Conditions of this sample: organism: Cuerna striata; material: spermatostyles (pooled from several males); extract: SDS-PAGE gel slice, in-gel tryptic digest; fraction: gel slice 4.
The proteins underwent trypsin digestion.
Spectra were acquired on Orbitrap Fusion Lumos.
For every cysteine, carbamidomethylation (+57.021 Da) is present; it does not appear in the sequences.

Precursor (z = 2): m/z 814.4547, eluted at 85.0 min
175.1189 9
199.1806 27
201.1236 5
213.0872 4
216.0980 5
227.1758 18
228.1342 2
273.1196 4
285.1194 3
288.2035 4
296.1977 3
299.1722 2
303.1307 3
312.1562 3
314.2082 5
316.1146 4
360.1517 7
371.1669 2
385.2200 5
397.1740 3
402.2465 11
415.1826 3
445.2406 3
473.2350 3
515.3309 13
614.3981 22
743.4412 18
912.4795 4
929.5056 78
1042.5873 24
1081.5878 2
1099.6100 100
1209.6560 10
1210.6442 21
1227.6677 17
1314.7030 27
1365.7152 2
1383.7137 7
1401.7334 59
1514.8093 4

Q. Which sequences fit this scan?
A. ILSSQGIDAEVINLR
Confidence: 0.99
Lower-ranked matches: nothing close

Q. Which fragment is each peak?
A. 175.1189 (y1), 288.2035 (y2), 402.2465 (y3), 515.3309 (y4), 614.3981 (y5), 743.4412 (y6), 929.5056 (y8), 1042.5873 (y9), 1099.6100 (y10), 1227.6677 (y11), 1314.7030 (y12), 1401.7334 (y13), 1514.8093 (y14), 227.1758 (b2), 314.2082 (b3), 385.2200 (y3-NH3), 912.4795 (y8-NH3), 1210.6442 (y11-NH3), 1383.7137 (y13-H2O), 296.1977 (b3-H2O), 199.1806 (a2), 201.1236 (internal LS), 216.0980 (internal SQ), 228.1342 (internal IN), 273.1196 (internal SQG), 285.1194 (internal SSQ-H2O), 299.1722 (internal QGI), 303.1307 (internal SSQ), 316.1146 (internal DAE), 360.1517 (internal SSQG), 415.1826 (internal DAEV)

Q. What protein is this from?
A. Pyruvate dehydrogenase E1 component subunit beta (g.38654, A0A1B6F652, Cuerna arida), residues 246 to 260.